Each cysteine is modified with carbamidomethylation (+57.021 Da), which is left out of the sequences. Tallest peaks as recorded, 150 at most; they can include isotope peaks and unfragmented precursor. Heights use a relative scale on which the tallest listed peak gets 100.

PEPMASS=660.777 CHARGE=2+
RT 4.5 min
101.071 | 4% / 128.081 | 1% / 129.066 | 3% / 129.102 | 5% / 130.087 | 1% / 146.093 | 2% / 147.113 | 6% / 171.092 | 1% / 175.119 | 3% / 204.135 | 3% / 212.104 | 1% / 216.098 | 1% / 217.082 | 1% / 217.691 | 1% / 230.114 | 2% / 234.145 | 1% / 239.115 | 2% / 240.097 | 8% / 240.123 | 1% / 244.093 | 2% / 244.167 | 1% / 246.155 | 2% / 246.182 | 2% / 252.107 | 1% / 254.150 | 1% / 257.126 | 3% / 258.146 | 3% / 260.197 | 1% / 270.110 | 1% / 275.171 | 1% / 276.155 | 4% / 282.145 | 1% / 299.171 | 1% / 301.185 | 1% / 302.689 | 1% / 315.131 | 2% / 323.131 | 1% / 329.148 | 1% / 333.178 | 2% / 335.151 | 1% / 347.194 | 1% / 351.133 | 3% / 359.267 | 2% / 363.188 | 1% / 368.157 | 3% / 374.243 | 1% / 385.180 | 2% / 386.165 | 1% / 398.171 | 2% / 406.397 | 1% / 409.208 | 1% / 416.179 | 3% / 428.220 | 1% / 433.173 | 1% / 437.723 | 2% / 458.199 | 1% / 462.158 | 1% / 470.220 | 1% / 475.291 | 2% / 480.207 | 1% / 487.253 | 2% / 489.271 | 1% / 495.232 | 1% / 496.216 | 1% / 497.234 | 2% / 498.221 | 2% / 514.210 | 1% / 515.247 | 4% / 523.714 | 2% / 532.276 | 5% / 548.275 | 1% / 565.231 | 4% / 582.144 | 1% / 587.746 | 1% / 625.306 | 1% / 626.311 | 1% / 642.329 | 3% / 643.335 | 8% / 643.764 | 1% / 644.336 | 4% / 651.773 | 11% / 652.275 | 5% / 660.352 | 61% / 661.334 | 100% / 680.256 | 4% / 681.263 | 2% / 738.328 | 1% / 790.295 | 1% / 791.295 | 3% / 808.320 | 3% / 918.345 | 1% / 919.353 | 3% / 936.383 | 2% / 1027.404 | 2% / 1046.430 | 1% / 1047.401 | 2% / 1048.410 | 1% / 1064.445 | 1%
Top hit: QQQQQDCEEK
Match confidence: 0.99
Also possible: none close
PTMs: only the fixed ones
Calculated mass: 1319.5412 Da
Explained intensity: 26%
Bond coverage: 7 of 9
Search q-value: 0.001
From protein: Rab GTPase-binding effector protein 2 (RABEP2, Q9H5N1)
Organism: Homo sapiens
Measured neutral mass: 1319.539 Da
Stretches of unproven order: C7-E8
Ion assignments: 101.071 a1, 129.102 y1-H2O, 130.087 y1-NH3, 147.113 y1, 216.098 internal QD-CO, 239.115 b2-H2O, 240.097 b2-NH3, 244.093 internal QD, 257.126 b2, 258.146 y2-H2O, 276.155 y2, 368.157 b3-NH3, 385.180 b3, 495.232 b4-H2O, 496.216 b4-NH3, 523.714 y8-H2O 2+, 565.231 y4, 587.746 y9-H2O 2+, 651.773 precursor-H2O 2+, 652.275 precursor-H2O 2+ 13C, 680.256 y5, 681.263 y5 13C, 738.328 b6-H2O, 790.295 y6-H2O, 791.295 y6-NH3, 808.320 y6, 918.345 y7-H2O, 919.353 y7-NH3, 936.383 y7, 1027.404 b8-H2O, 1046.430 y8-H2O, 1047.401 y8-NH3, 1048.410 y8-NH3 13C, 1064.445 y8

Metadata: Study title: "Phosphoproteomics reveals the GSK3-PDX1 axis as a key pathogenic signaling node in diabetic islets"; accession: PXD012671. The study's record names Homo sapiens and Mus musculus. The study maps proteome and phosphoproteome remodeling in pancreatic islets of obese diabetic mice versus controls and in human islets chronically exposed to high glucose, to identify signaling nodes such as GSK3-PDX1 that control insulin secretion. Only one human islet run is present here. Recorded for this sample: material: pancreatic islets. Protease used: trypsin. Instrument used: Q Exactive. Fragmentation used: HCD.